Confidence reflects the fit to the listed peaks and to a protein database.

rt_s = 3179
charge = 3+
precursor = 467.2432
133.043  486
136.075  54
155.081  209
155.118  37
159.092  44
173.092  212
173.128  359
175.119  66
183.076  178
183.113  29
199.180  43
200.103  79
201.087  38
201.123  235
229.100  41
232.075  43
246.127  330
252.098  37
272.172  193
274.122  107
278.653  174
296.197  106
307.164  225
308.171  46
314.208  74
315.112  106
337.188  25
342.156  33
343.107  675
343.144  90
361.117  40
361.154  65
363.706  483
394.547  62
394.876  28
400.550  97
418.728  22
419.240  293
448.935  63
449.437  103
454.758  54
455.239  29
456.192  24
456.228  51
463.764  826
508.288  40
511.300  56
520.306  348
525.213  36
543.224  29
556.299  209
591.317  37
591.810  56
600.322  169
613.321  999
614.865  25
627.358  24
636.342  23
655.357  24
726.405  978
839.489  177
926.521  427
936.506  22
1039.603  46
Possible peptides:
1. EAC[Carbamidomethyl]LSILGHFPR, almost certain, 99%
PTMs: carbamidomethylation on C3
Molecular formula: C62H98N18O17S
Calculated monoisotopic mass: 1398.7078 Da
Error: -0.0 ppm
Share of listed intensity explained: 88%
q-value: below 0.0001
Species: Homo sapiens
Order not shown by the fragments: E1-A2
Peak annotations: 613.32 -> y5, 726.41 -> y6, 463.76 -> y8++, 343.11 -> b3-H2O, 133.04 -> imm. C(cam), 363.71 -> y6++, 926.52 -> y8, 173.13 -> int(LS-CO), 520.31 -> y9++, 246.13 -> int(C[Carbamidomethyl]L-CO), 419.24 -> y3, 201.12 -> int(LS), 307.16 -> y5++, 173.09 -> a2, 556.30 -> y4, 272.17 -> y2, 183.08 -> b2-H2O, 839.49 -> y7, 278.65 -> y4++, 600.32 -> y10++, 274.12 -> int(C[Carbamidomethyl]L), 296.20 -> int(LSI-H2O), 400.55 -> y10+++, 343.14 -> int(C[Carbamidomethyl]LS-H2O), 314.21 -> int(LSI), 175.12 -> y1, 361.15 -> int(C[Carbamidomethyl]LS), 511.30 -> y9-H2O++, 591.81 -> y10-NH3++, 454.76 -> y8-H2O++, 308.17 -> int(LGH), 1039.60 -> y9, 232.08 -> int(AC[Carbamidomethyl]), 361.12 -> b3, 201.09 -> b2, 591.32 -> y10-H2O++, 342.16 -> int(GHF), 543.22 -> b5-H2O, 455.24 -> int(LGHF), 183.11 -> int(LS-H2O), 456.19 -> b4-H2O

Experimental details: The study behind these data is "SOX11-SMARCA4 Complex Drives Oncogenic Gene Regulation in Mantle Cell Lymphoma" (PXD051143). The sample under study is from Homo sapiens. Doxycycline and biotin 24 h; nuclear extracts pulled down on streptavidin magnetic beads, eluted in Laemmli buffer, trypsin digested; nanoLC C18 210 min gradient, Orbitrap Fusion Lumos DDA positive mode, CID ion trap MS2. Sample details: strain: JVM2; material: nuclear protein extract; genotype: BioID2-SOX11 fusion; treatment: doxycycline 0.1 ug/mL and biotin 50 uM; time: 24 h; extract: streptavidin pull-down of biotinylated proteins. The enzyme used for digestion was trypsin. Fragmentation was carried out by HCD, with Orbitrap Fusion Lumos as the instrument.